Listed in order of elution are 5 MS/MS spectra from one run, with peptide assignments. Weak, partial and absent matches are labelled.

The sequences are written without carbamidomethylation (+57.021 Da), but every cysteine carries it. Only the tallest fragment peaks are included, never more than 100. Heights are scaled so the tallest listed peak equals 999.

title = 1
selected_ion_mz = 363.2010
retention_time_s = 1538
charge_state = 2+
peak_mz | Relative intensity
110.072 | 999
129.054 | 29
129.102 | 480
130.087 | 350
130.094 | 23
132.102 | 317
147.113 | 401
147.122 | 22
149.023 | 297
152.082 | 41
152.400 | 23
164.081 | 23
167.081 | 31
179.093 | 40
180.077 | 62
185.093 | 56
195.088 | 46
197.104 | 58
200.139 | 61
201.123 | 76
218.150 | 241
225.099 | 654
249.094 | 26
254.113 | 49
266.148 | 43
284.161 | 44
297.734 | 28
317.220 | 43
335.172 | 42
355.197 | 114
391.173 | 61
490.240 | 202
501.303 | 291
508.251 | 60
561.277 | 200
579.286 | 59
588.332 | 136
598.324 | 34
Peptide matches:
1. HSPSVAK (firm)
Formula: C31H52N10O10
Explained intensity: 81%
Cleavages seen: 5 of 6
Fragment ions: 110.072 imm H; 129.102 y1-H2O; 130.087 y1-NH3; 147.113 y1; 167.081 int. SP-H2O; 185.093 int. SP; 197.104 a2; 200.139 y2-H2O; 201.123 y2-NH3; 218.150 y2; 225.099 b2; 266.148 int. PSV-H2O; 284.161 int. PSV; 317.220 y3; 355.197 int. PSVA; 391.173 b4-H2O; 490.240 b5-H2O; 501.303 y5; 508.251 b5; 561.277 b6-H2O; 579.286 b6; 588.332 y6

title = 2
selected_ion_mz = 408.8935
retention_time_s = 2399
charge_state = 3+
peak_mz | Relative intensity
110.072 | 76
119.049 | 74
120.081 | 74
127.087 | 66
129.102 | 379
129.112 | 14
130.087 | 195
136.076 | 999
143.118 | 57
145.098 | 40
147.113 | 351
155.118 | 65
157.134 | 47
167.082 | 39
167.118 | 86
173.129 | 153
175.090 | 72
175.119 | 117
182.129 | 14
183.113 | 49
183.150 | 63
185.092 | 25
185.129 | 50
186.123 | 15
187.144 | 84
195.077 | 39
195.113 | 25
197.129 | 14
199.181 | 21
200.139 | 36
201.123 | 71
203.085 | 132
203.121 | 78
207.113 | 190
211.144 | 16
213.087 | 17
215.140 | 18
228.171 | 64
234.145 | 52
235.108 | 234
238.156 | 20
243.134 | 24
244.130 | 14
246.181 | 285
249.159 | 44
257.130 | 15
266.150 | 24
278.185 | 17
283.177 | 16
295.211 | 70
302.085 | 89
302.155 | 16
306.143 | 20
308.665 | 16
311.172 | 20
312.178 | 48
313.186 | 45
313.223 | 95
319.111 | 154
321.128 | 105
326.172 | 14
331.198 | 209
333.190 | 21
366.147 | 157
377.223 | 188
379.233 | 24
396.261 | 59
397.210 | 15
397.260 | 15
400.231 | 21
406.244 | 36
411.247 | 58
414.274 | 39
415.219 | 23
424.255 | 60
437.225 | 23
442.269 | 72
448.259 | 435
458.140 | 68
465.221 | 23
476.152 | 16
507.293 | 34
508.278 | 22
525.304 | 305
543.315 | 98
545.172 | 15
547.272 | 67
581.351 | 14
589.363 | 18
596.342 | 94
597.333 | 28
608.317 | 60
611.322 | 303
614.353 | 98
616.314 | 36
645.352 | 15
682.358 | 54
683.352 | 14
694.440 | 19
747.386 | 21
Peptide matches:
1. KAIETAYAMVK (firm)
Formula: C55H93N13O16S
Explained intensity: 64%
Cleavages seen: 9 of 10
Fragment ions: 129.102 y1-H2O; 130.087 y1-NH3; 136.076 imm Y; 147.113 y1; 157.134 int. AI-CO; 175.090 int. AM-CO; 182.129 b2-H2O; 183.113 b2-NH3; 185.129 int. AI; 200.139 b2; 203.085 int. AM; 207.113 int. AY-CO; 215.140 int. IE-CO; 228.171 y2-H2O; 235.108 int. AY; 243.134 int. IE; 246.181 y2; 295.211 b3-H2O; 302.155 int. AMV; 306.143 int. AYA; 313.223 b3; 366.147 int. YAM; 377.223 y3; 414.274 a4; 415.219 int. AIET; 424.255 b4-H2O; 442.269 b4; 448.259 y4; 525.304 b5-H2O; 543.315 b5; 596.342 b6-H2O; 611.322 y5; 614.353 b6; 682.358 y6

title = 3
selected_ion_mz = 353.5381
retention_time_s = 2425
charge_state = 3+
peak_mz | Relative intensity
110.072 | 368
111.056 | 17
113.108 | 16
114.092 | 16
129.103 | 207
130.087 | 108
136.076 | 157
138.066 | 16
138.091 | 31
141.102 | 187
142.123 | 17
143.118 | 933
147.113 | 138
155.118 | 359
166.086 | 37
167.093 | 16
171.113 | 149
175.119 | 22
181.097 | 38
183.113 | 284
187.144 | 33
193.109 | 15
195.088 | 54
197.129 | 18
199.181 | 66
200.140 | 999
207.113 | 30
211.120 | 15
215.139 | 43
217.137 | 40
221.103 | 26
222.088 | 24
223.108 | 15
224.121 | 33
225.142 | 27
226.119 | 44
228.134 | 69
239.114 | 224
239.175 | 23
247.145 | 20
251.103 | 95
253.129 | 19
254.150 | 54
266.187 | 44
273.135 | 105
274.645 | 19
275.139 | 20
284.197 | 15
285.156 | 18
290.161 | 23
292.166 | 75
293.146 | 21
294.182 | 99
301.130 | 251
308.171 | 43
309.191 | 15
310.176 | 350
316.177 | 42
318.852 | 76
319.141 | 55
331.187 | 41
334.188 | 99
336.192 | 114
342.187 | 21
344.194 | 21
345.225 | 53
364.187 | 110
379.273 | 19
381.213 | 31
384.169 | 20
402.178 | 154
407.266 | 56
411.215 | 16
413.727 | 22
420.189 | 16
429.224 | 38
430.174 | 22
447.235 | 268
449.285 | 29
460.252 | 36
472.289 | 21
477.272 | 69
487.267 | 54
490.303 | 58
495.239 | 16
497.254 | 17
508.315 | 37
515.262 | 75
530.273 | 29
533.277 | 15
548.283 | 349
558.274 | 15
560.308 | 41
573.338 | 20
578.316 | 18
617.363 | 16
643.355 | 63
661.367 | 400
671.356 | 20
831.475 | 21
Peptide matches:
1. NIGIITHYK (firm)
Formula: C49H79N13O13
Explained intensity: 45%
Cleavages seen: 7 of 8
Fragment ions: 110.072 imm H; 129.103 y1-H2O; 130.087 y1-NH3; 136.076 imm Y; 147.113 y1; 200.140 a2; 224.121 y3++; 228.134 b2; 274.645 y4++; 284.197 int. IGI; 285.156 b3; 292.166 y2-H2O; 310.176 y2; 331.187 y5++; 381.213 b4-NH3; 384.169 int. THY-H2O; 402.178 int. THY; 429.224 y3-H2O; 447.235 y3; 515.262 int. ITHY; 530.273 y4-H2O; 548.283 y4; 643.355 y5-H2O; 661.367 y5; 831.475 y7

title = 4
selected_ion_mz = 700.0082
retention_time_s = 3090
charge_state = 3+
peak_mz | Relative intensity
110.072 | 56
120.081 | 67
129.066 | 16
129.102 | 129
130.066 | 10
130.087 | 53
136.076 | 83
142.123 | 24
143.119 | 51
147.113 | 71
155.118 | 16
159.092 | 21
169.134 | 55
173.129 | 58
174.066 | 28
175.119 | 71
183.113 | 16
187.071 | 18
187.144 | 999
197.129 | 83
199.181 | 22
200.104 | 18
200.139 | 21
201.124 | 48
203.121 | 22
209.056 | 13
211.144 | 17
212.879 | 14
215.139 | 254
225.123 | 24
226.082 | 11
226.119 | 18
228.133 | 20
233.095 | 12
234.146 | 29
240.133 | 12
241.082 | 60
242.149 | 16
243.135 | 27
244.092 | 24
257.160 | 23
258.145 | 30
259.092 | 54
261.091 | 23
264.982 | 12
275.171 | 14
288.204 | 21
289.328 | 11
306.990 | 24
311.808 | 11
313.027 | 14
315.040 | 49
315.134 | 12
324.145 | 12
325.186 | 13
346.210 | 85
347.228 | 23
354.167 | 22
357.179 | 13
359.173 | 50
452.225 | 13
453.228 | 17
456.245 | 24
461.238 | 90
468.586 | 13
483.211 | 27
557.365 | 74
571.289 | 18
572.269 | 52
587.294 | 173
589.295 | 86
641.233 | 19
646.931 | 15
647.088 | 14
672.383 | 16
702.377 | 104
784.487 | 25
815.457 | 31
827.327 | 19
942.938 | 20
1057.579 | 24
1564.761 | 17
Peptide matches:
1. TLMEN[Deamidated]QHWNQLIQDAQK (tentative)
2. TLMENQ[Deamidated]HWNQLIQDAQK (speculative)
3. TLMENQHWNQLIQDAQK isolated at M+1 (speculative)
4. TLMENQHWN[Deamidated]QLIQDAQK (speculative)
Fragment ions, assuming the first: 110.072 imm H; 129.102 y1-H2O; 130.087 y1-NH3; 147.113 y1; 159.092 imm W; 187.071 int. DA; 187.144 a2; 197.129 b2-H2O; 200.104 int. AQ; 215.139 b2; 233.095 int. ME-CO; 242.149 int. QL; 244.092 int. N[Deamidated]Q; 257.160 y2-H2O; 258.145 y2-NH3; 261.091 int. ME; 275.171 y2; 324.145 int. HW; 346.210 y3; 357.179 int. IQD; 461.238 y4; 571.289 y5-H2O; 572.269 y5-NH3; 589.295 y5; 702.377 y6; 815.457 y7; 1057.579 y9

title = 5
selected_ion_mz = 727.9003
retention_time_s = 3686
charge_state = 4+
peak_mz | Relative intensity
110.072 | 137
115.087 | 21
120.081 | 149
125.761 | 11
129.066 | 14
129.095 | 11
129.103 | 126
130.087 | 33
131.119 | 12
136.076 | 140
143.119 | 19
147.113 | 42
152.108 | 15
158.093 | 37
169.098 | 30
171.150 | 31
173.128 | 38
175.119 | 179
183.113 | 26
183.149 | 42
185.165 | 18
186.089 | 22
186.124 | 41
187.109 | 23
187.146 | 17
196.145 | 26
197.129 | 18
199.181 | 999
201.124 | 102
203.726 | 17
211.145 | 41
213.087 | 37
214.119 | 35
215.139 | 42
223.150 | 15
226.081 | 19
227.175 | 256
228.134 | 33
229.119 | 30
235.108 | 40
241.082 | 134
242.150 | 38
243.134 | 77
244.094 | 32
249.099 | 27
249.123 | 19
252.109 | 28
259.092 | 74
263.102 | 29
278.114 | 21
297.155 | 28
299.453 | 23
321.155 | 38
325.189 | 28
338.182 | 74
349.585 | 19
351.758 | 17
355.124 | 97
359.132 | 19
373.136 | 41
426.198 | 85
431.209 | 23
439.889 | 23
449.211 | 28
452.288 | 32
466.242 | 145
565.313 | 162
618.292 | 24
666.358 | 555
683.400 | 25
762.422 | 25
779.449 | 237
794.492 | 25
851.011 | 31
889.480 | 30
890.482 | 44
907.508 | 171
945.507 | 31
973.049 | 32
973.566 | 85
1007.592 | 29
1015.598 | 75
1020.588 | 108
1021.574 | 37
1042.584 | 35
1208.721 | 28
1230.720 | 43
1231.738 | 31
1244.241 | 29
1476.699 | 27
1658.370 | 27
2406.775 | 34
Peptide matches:
1. LLEENVEHNMISRLPILQLTVQYR (good)
Formula: C129H214N36O38S
Explained intensity: 73%
Cleavages seen: 11 of 23
Fragment ions: 110.072 imm H; 136.076 imm Y; 158.093 y1-NH3; 173.128 int. IS-CO; 175.119 y1; 183.113 int. IS-H2O; 183.149 int. LP-CO; 186.124 int. NV-CO; 187.146 int. LT-CO; 197.129 int. LT-H2O; 199.181 a2; 201.124 int. IS; 211.145 int. LP; 214.119 int. NV; 215.139 int. LT; 226.081 int. EN-H2O; 227.175 b2; 228.134 int. VQ; 229.119 int. VE; 241.082 int. EE-H2O; 242.150 int. LQ; 243.134 int. LE; 244.094 int. EN; 252.109 int. HN; 259.092 int. EE; 321.155 y2-NH3; 338.182 y2; 355.124 int. EEN-H2O; 373.136 int. EEN; 449.211 y3-NH3; 452.288 int. PILQ; 466.242 y3; 565.313 y4; 666.358 y5; 762.422 y6-NH3; 779.449 y6; 889.480 y7-H2O; 890.482 y7-NH3; 907.508 y7; 973.049 y16++; 1020.588 y8; 1230.720 y10

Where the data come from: The material is from Homo sapiens. The protein sample was treated with trypsin for digestion. Fragmentation by HCD.